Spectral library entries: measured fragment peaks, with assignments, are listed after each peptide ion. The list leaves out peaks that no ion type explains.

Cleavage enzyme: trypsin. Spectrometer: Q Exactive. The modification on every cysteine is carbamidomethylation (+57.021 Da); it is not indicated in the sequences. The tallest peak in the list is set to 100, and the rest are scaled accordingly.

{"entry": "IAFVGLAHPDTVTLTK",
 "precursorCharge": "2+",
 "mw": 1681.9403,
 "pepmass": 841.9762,
 "moz": [120.081, 874.484, 185.128, 1252.689, 332.196, 248.160, 147.112, 129.102, 110.071, 157.133, 130.086, 1011.549, 1082.583, 662.409, 219.148, 462.291, 993.528, 488.284, 1304.687, 230.149, 314.133, 809.461, 304.164, 375.201, 209.102, 361.241, 379.206, 235.117, 247.142, 219.112, 1351.739, 341.217, 514.246, 187.143, 215.138, 676.376, 242.149, 181.107, 413.201, 296.123, 856.474, 1322.694, 672.405, 781.466, 201.122, 1221.649, 601.369, 444.276, 270.179, 598.336, 171.113, 322.185, 506.276, 183.113, 213.086, 185.091],
 "height": [100, 92, 52, 51, 34, 33, 24, 24, 24, 19, 17, 17, 17, 15, 14, 13, 11, 10, 9, 9, 9, 9, 8, 8, 8, 8, 8, 8, 8, 7, 7, 6, 6, 6, 6, 6, 6, 5, 5, 5, 5, 5, 5, 4, 4, 4, 4, 4, 3, 3, 3, 3, 3, 3, 2, 2],
 "assignment": ["imm(F)", "y8", "b2", "y12", "b3", "y2", "y1", "y1-H2O", "imm(H)", "a2", "y1-NH3", "y9", "y10", "y6", "internal FV-CO", "y4", "y9-H2O", "b5", "b13-H2O", "y2-H2O", "internal PDT", "b8", "internal FVG", "internal AFVG", "internal AH", "y3", "internal GLAH", "internal HP", "internal FV", "internal AF", "y13", "internal VGLA", "internal PDTVT", "internal TL-CO", "internal TL", "y13^2+", "internal GLA", "internal AH-CO", "internal PDTV", "internal PDT-H2O", "y8-H2O", "b13", "b7", "a8", "internal TV", "b12", "b6", "y4-H2O", "internal VGL", "y11^2+", "internal GL", "internal LAH", "y9^2+", "internal TV-H2O", "internal PD", "internal PD-CO"]}
How sure: 99%